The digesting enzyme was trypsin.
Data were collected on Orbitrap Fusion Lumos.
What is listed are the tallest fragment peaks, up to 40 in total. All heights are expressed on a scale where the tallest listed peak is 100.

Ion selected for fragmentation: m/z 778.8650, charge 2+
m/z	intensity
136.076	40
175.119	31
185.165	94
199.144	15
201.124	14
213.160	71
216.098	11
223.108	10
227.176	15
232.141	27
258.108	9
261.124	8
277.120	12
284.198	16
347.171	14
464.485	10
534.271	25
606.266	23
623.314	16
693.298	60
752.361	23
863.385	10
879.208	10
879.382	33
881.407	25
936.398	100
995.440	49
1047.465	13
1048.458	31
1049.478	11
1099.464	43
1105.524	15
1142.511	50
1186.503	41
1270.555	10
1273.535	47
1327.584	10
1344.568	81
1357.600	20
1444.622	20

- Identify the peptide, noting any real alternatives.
  LVASSYGWSGNMER
Match probability: 99%
Alternatives: none close

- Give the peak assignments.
    136.076 imm(Y)
  175.119 y1
  185.165 a2
  213.160 b2
  284.198 b3
  606.266 y5
  693.298 y6
  879.382 y7
  936.398 y8
  1099.464 y9
  1186.503 y10
  1273.535 y11
  1344.568 y12

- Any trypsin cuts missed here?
  None were missed.

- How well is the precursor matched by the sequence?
  Since the calculated m/z is 778.8617, the error works out to +4.2 ppm.